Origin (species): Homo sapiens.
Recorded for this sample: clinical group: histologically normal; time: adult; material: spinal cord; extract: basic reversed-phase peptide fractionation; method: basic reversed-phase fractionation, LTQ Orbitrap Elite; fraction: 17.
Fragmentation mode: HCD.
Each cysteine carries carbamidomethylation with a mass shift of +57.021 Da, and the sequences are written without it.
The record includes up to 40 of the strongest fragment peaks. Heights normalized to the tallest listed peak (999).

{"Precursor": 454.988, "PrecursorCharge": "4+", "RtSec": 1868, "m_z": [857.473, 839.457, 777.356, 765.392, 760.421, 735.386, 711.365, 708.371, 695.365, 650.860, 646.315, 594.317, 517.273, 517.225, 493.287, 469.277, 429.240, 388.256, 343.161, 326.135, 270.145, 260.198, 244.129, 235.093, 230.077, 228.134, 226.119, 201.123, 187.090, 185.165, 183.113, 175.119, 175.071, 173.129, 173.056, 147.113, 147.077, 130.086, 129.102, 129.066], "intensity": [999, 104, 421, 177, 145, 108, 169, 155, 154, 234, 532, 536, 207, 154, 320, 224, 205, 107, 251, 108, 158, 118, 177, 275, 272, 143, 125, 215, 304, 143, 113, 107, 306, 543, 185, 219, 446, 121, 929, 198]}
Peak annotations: 857.473 is y7; 129.102 is y1-H2O; 173.129 is internal SL-CO; 594.317 is y10^2; 147.077 is a2; 493.287 is y8^2; 175.071 is b2; 230.077 is internal ND; 343.161 is internal LND; 650.860 is y11^2; 147.113 is y1; 201.123 is internal SL; 429.240 is y7^2; 244.129 is internal DK; 765.392 is y13^2; 711.365 is internal PEKDQL; 270.145 is b3-H2O; 708.371 is y12^2; 517.225 is b5; 760.421 is y6; 228.134 is internal LN; 130.086 is y1-NH3; 260.198 is y2; 183.113 is internal SL-H2O; 388.256 is y3; 839.457 is y7-H2O
Top hit: SSLNDISDKPEKDQLK
ID confidence: 0.99
Modifications: none | Calculated mass: 1815.9214 Da | Explained intensity: 70% | Bonds covered: 11 of 15 | Protein's organism: Homo sapiens | Measured neutral mass: 1815.923 Da | Residues whose order the peaks leave open: S7-D8, E11-D13